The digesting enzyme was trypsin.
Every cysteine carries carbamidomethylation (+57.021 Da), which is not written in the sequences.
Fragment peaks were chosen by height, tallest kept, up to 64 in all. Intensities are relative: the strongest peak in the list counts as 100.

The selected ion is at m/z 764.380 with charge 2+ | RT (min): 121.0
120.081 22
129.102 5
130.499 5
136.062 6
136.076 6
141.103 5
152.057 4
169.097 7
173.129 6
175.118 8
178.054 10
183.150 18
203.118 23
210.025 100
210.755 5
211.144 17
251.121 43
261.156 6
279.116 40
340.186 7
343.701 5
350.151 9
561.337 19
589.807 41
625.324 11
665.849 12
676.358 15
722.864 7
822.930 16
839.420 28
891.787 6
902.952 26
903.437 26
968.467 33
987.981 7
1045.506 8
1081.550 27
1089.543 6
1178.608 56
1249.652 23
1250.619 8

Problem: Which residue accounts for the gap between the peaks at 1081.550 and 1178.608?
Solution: Difference 97.058, in line with proline (P) (residue mass 97.053).

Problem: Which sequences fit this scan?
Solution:
1) FMAPLEYDTITAR (confident)

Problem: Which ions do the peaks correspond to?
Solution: y1 +R (175.118); y5 (561.337); y6 +D (676.358); y7 +Y (839.420); y8 +E (968.467); y9 +L (1081.550); y10 +P (1178.608); y10 2+ (589.807); y11 +A (1249.652); y11 2+ (625.324); b2 +FM (279.116); b3 +A (350.151); a2 (251.121); internal-AP-CO (141.103); internal-AP (169.097); internal-PL-CO (183.150); internal-PL (211.144); internal-PLE (340.186); Imm-F (120.081); Imm-Y (136.076)